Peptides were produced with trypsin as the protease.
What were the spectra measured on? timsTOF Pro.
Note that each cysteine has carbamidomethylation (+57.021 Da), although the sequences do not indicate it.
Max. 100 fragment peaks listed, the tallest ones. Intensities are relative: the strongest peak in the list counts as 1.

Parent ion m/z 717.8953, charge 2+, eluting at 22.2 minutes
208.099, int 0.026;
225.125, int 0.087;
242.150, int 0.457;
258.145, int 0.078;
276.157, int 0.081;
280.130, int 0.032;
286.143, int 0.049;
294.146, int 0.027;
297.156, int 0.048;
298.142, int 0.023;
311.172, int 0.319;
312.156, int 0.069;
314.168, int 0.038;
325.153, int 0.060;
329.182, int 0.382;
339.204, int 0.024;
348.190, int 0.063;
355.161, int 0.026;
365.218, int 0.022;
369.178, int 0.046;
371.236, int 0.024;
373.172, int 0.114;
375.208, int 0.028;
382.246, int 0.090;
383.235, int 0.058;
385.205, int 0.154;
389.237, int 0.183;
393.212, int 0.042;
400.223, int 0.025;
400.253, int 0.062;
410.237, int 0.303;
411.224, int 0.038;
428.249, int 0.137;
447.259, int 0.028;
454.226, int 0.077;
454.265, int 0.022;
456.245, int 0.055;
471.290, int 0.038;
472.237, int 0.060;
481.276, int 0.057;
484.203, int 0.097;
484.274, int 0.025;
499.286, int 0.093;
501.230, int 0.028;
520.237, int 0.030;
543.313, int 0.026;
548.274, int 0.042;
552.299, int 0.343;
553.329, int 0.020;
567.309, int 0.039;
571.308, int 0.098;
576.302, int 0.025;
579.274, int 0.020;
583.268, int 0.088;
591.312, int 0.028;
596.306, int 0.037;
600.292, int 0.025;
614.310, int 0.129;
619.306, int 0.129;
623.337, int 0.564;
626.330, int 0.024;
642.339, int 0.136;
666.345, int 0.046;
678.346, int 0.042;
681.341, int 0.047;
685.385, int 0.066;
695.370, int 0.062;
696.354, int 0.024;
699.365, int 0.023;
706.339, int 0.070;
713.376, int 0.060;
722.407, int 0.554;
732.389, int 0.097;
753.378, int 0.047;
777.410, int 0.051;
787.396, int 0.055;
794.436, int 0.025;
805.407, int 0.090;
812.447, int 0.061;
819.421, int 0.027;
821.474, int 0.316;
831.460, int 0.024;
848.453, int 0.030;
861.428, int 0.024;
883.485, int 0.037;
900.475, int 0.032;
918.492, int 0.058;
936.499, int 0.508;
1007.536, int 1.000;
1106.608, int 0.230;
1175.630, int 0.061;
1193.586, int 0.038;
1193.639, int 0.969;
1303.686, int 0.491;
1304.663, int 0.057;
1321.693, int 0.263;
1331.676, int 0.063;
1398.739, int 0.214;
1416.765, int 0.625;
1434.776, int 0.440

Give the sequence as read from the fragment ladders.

The precursor's neutral mass is 1433.776 Da, given m/z 717.8953 and charge 2+.

y series from the C-terminal end, starting value H2O + H+ (19.018):
y2 276.157: +257.139 = possibly E + K, or R + T (order not shown)
y3 389.237: +113.080 = L/I
y4 552.299: +163.062 = Y
y5 623.337: +71.038 = A
y6 722.407: +99.070 = V
y7 821.474: +99.067 = V
y8 936.499: +115.025 = D
y9 1007.536: +71.037 = A
y10 1106.608: +99.072 = V
y11 1193.639: +87.031 = S
y12 1321.693: +128.054 = Q
Going from the last y ion to the whole peptide (MH+): 113.09 = L/I

The b series is read from the N-terminus and starts from a proton (1.007):
b2 242.150: +241.143 = possibly L/I + Q (order not shown)
b3 329.182: +87.032 = S
b4 428.249: +99.067 = V
b5 499.286: +71.037 = A
b6 614.310: +115.024 = D
b7 713.376: +99.066 = V
b8 812.447: +99.071 = V
b9 883.485: +71.038 = A

Partial sequence: LQSVADVVAYL<257.139>. L = Leu or Ile.

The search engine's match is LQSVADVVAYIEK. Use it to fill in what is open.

- EK: calculated 257.138, observed 257.139
Peptide mass: 1433.777 Da (calculated).

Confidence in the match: high
Peak assignments: 1007.536 -> y9; 1193.639 -> y11; 623.337 -> y5; 722.407 -> y6; 936.499 -> y8; 1303.686 -> y12-H2O; 242.150 -> b2; 1434.776 -> parent; 329.182 -> b3; 552.299 -> y4; 311.172 -> b3-H2O; 821.474 -> y7; 410.237 -> b4-H2O; 1321.693 -> y12; 1106.608 -> y10; 389.237 -> y3; 385.205 -> int. VADV; 428.249 -> b4; 614.310 -> b6; 373.172 -> int. SVAD; 499.286 -> b5; 225.125 -> b2-NH3; 276.157 -> y2; 258.145 -> y2-H2O; 312.156 -> b3-NH3; 685.385 -> a7; 348.190 -> int. AYI; 695.370 -> b7-H2O; 400.253 -> a4; 812.447 -> b8; 1175.630 -> y11-H2O; 713.376 -> b7; 918.492 -> y8-H2O; 481.276 -> b5-H2O; 1304.663 -> y12-NH3; 314.168 -> int. DVV; 411.224 -> b4-NH3; 471.290 -> a5; 596.306 -> b6-H2O; 883.485 -> b9; 447.259 -> int. VAYI; 794.436 -> b8-H2O; 696.354 -> b7-NH3